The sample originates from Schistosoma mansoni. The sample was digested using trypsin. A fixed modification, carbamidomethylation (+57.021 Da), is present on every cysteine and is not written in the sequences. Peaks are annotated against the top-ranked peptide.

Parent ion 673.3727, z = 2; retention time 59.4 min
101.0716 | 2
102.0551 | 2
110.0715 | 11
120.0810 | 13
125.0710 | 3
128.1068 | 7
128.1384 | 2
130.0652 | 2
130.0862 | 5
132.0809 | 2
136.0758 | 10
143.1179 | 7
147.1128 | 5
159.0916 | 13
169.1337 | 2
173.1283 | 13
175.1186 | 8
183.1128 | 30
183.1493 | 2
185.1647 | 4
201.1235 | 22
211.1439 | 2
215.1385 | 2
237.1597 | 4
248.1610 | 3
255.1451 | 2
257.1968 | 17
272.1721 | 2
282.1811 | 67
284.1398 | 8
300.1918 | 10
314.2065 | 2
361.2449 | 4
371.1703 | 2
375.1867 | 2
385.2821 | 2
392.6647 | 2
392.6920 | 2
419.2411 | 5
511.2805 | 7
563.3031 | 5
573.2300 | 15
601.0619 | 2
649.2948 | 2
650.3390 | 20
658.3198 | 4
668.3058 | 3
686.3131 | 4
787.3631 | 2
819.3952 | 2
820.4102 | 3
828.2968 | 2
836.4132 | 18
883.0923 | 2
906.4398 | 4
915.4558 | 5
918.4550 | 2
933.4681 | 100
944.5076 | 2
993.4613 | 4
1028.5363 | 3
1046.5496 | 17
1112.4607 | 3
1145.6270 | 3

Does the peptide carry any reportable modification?
No modification to report.

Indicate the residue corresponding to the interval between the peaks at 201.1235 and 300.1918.
Difference 99.0683, in line with valine (V) (residue mass 99.0684).

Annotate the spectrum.
147.1128 -> y1+, 248.1610 -> y2+, 361.2449 -> y3+, 563.3031 -> y5+, 650.3390 -> y6+, 836.4132 -> y7+, 933.4681 -> y8+, 1046.5496 -> y9+, 1145.6270 -> y10+, 201.1235 -> b2+, 300.1918 -> b3+, 130.0862 -> y1-NH3+, 819.3952 -> y7-NH3+, 915.4558 -> y8-H2O+, 1028.5363 -> y9-H2O+, 183.1128 -> b2-H2O+, 282.1811 -> b3-H2O+, 173.1283 -> a2+, 183.1493 -> internal-LP-CO, 211.1439 -> internal-LP, 215.1385 -> internal-LT, 284.1398 -> internal-PW, 314.2065 -> internal-TVL, 371.1703 -> internal-PWS, 573.2300 -> internal-PWSSD, 686.3131 -> internal-PWSSDL, 159.0916 -> imm W

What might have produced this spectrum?
VTVLPWSSDLTK (0.99)

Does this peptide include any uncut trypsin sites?
Zero missed sites.

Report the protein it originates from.
Carbamoyl phosphate synthase arginine-specific large chain (A0A3Q0KU51), residues 443 to 454.